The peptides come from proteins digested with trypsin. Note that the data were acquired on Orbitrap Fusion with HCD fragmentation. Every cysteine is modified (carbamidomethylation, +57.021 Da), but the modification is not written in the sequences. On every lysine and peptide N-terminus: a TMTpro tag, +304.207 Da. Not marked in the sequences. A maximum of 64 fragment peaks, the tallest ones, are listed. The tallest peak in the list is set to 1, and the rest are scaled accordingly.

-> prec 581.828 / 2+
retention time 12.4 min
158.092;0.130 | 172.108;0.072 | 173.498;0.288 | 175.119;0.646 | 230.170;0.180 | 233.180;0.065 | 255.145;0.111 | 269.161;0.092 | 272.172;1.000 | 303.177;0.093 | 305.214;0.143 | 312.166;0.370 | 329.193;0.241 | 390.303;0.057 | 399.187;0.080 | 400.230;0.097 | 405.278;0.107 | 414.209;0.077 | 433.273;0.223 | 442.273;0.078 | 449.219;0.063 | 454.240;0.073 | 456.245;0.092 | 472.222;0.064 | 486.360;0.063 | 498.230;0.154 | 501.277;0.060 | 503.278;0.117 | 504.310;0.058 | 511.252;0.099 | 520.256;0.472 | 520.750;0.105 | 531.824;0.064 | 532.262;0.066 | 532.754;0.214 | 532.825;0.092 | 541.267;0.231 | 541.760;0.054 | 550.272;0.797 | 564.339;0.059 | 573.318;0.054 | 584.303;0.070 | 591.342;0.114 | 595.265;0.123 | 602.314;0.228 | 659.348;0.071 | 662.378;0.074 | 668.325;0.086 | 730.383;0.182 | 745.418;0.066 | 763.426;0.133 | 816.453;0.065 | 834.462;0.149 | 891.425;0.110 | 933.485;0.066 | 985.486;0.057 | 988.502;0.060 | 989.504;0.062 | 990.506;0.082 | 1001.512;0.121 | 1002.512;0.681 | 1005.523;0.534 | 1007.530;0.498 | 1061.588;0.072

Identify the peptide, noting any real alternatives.
QASATAPGR
Estimated confidence: near certain, 99%
Other possibilities: none

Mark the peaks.
175.119 is y1; 329.193 is y3; 400.230 is y4; 501.277 is y5; 659.348 is y7; 730.383 is y8; 433.273 is b1; 504.310 is b2; 591.342 is b3; 662.378 is b4; 763.426 is b5; 834.462 is b6; 158.092 is y1-NH3; 312.166 is y3-NH3; 745.418 is b5-H2O; 816.453 is b6-H2O; 405.278 is a1; 573.318 is precursor-NH3^2; 305.214 is tag ion

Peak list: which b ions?
b1, b2, b3, b4, b5 and b6.

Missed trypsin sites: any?
The peptide contains none.